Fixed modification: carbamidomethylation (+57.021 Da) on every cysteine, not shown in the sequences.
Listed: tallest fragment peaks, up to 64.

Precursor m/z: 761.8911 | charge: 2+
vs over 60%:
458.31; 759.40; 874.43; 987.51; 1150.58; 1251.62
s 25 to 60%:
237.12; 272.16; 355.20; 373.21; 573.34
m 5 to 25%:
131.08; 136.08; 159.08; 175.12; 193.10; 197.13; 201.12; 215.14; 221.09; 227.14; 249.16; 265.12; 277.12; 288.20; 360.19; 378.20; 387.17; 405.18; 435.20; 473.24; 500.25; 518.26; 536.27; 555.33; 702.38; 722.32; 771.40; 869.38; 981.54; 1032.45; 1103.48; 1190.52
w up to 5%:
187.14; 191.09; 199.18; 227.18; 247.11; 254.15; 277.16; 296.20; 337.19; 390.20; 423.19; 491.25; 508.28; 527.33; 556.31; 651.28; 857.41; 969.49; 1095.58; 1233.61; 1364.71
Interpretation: SAITYLDGEN(+0.98)GILR
Conf.: almost certain
Modifications: deamidation on N10
Share of listed intensity explained: 82%
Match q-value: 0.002
Protein's organism: Streptomyces rimosus
Peak identities: y1 175.12, y2 288.20, y4 458.31, y5 573.34, y6 702.38, y7 759.40, y8 874.43, y9 987.51, y10 1150.58, y11 1251.62, y12 1364.71, b2 159.08, b3 272.16, b4 373.21, b5 536.27, y5-NH3 556.31, y8-NH3 857.41, y11-H2O 1233.61, b3-H2O 254.15, b4-H2O 355.20, b5-H2O 518.26, a2 131.08, int. IT-CO 187.14, int. IT-H2O 197.13, int. IL-CO 199.18, int. IT 215.14, int. IL 227.18, int. TY-CO 237.12, int. TY-H2O 247.11, int. YL-CO 249.16, int. TY 265.12, int. YL 277.16, int. ITY-H2O 360.19, int. ITY 378.20, imm. Y 136.08

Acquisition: Taxonomy: Streptomyces rimosus subsp. rimosus. Experimental condition: material: cells. The protein sample was treated with trypsin for digestion. The spectra were recorded on Q Exactive HF. Charge deconvolution was applied to those fragments whose charge was readable.